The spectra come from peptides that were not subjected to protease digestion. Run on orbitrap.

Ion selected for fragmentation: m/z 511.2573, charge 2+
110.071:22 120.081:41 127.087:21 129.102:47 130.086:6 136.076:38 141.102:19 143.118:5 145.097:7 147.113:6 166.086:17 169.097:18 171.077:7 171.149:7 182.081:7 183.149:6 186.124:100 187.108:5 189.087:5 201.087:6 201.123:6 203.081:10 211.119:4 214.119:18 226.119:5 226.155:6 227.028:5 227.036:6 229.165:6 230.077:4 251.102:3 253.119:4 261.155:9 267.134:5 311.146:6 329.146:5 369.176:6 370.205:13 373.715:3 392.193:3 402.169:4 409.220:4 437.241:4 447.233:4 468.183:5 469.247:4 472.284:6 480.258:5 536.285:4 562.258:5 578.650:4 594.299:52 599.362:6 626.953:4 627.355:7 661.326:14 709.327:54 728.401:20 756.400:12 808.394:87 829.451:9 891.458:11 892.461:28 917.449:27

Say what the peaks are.
166.086  y1+ +F
253.119  y2+ +S
409.220  y3+ +R
480.258  y4+ +A
594.299  y5+ +N
709.327  y6+ +D
808.394  y7+ +V
214.119  b2+ +NV
392.193  y3-NH3+
186.124  a2+
230.077  int DN
329.146  int VDN
120.081  imm F

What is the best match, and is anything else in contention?
NVVDNARSF (confidence 0.99)

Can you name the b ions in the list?
b2.

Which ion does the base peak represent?
Peak at m/z 186.124, assigned a2+: the first 2 residues (NV), charge 1+, minus CO.

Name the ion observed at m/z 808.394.
m/z 808.394 is due to y7+, that is, the last 7 residues (VDNARSF), charge 1+.

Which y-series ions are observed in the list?
y1, y2, y3, y4, y5, y6 and y7.